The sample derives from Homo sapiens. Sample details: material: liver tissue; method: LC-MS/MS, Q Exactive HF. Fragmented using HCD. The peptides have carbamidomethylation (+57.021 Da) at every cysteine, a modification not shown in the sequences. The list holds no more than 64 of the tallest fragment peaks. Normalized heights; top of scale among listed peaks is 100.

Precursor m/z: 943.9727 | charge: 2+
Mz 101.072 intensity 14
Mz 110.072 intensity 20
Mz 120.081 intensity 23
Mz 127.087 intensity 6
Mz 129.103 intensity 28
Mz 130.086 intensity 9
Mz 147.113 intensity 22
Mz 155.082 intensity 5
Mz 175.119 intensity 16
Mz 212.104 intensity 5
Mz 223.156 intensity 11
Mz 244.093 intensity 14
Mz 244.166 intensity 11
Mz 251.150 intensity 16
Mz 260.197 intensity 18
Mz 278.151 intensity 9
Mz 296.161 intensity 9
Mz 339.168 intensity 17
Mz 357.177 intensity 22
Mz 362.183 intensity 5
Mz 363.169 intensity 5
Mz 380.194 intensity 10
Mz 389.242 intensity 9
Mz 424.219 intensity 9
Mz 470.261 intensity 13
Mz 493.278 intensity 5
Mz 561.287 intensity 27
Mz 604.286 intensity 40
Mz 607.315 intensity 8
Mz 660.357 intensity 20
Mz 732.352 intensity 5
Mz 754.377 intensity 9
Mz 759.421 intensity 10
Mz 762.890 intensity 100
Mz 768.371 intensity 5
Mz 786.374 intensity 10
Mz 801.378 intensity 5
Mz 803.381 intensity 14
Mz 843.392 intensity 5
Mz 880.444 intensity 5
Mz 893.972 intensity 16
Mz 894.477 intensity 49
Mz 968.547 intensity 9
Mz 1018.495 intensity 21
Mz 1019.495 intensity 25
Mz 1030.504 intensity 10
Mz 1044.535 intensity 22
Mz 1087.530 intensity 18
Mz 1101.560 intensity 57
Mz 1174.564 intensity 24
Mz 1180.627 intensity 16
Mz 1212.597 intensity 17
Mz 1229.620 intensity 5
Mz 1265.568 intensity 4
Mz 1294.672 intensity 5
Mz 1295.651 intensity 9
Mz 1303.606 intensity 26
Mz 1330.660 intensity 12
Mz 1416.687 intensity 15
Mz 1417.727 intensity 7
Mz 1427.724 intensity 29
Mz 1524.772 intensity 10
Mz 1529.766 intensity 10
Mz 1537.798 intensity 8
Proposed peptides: {"FTGGPPTQGPGMVVGDELK": "99%"}
PTMs: none
Calculated mass: 1885.9244 Da
Intensity explained: 50%
Taxon: Homo sapiens
Precursor neutral mass: 1885.931 Da
Residues whose order the peaks leave open: F1-G4, P10-M12, G15-D16
Peak identities:
Mz 101.072 intensity 14 id imm Q
Mz 110.072 intensity 20 id unknown
Mz 120.081 intensity 23 id imm F
Mz 127.087 intensity 6 id int GP-CO
Mz 129.103 intensity 28 id y1-H2O
Mz 130.086 intensity 9 id y1-NH3
Mz 147.113 intensity 22 id y1
Mz 155.082 intensity 5 id int GP
Mz 175.119 intensity 16 id unknown
Mz 212.104 intensity 5 id int GGP
Mz 223.156 intensity 11 id unknown
Mz 244.093 intensity 14 id unknown
Mz 244.166 intensity 11 id unknown
Mz 251.150 intensity 16 id unknown
Mz 260.197 intensity 18 id y2
Mz 278.151 intensity 9 id a3
Mz 296.161 intensity 9 id int PPT
Mz 339.168 intensity 17 id unknown
Mz 357.177 intensity 22 id unknown
Mz 362.183 intensity 5 id unknown
Mz 363.169 intensity 5 id b4
Mz 380.194 intensity 10 id unknown
Mz 389.242 intensity 9 id y3
Mz 424.219 intensity 9 id int PPTQ
Mz 470.261 intensity 13 id unknown
Mz 493.278 intensity 5 id unknown
Mz 561.287 intensity 27 id y5
Mz 604.286 intensity 40 id unknown
Mz 607.315 intensity 8 id unknown
Mz 660.357 intensity 20 id y6
Mz 732.352 intensity 5 id unknown
Mz 754.377 intensity 9 id y15-NH3²⁺
Mz 759.421 intensity 10 id y7
Mz 762.890 intensity 100 id y15²⁺
Mz 768.371 intensity 5 id b8-H2O
Mz 786.374 intensity 10 id b8
Mz 801.378 intensity 5 id unknown
Mz 803.381 intensity 14 id unknown
Mz 843.392 intensity 5 id b9
Mz 880.444 intensity 5 id unknown
Mz 893.972 intensity 16 id unknown
Mz 894.477 intensity 49 id unknown
Mz 968.547 intensity 9 id unknown
Mz 1018.495 intensity 21 id unknown
Mz 1019.495 intensity 25 id unknown
Mz 1030.504 intensity 10 id unknown
Mz 1044.535 intensity 22 id y10
Mz 1087.530 intensity 18 id unknown
Mz 1101.560 intensity 57 id y11
Mz 1174.564 intensity 24 id unknown
Mz 1180.627 intensity 16 id unknown
Mz 1212.597 intensity 17 id y12-NH3
Mz 1229.620 intensity 5 id y12
Mz 1265.568 intensity 4 id unknown
Mz 1294.672 intensity 5 id unknown
Mz 1295.651 intensity 9 id unknown
Mz 1303.606 intensity 26 id unknown
Mz 1330.660 intensity 12 id y13
Mz 1416.687 intensity 15 id unknown
Mz 1417.727 intensity 7 id unknown
Mz 1427.724 intensity 29 id y14
Mz 1524.772 intensity 10 id y15
Mz 1529.766 intensity 10 id unknown
Mz 1537.798 intensity 8 id unknown